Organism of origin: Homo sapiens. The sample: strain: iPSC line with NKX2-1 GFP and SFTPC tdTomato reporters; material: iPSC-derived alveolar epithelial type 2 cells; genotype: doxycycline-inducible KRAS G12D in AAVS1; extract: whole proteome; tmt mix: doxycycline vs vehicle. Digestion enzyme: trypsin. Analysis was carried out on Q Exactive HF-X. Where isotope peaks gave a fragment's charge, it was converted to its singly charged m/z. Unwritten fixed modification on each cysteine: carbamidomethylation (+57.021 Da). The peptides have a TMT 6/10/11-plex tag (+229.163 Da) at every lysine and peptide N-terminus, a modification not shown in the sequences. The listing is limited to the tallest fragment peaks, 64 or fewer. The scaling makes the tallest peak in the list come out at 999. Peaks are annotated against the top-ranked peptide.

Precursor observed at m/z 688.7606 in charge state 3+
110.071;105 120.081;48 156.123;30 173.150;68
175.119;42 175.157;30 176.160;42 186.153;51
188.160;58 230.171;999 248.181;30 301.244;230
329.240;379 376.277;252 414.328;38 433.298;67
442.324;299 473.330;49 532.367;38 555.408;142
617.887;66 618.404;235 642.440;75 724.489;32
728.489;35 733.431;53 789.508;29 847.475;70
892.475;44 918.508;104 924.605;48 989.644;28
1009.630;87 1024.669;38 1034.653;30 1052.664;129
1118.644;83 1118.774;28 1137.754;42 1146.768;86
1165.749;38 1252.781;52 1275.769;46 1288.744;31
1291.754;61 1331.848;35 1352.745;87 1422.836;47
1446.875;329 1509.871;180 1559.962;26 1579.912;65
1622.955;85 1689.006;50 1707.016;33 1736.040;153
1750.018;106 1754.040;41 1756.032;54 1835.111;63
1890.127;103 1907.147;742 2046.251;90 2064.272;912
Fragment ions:
120.081,imm F
230.171,whole tag
301.244,a1
329.240,b1
376.277,y1
414.328,a2
442.324,b2
555.408,b3
618.404,y3
642.440,b4
733.431,y4
789.508,b5
847.475,y5
918.508,y6
1118.774,a6
1146.768,b6
1275.769,y7
1331.848,b8
1422.836,y8
1446.875,b9
1509.871,y9
1559.962,b10
1622.955,y10
1689.006,b11
1736.040,y11
2064.272,precursor
Call: VLISFKANDIEK (confidence 99%)
Modifications: only the fixed ones | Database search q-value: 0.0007 | Protein: Actin-related protein 2/3 complex subunit 5 (ARPC5, O15511) | Protein positions: 82-93 | Protein's organism: Homo sapiens | Neutral mass: 2063.260 Da | Residues whose order the peaks leave open: none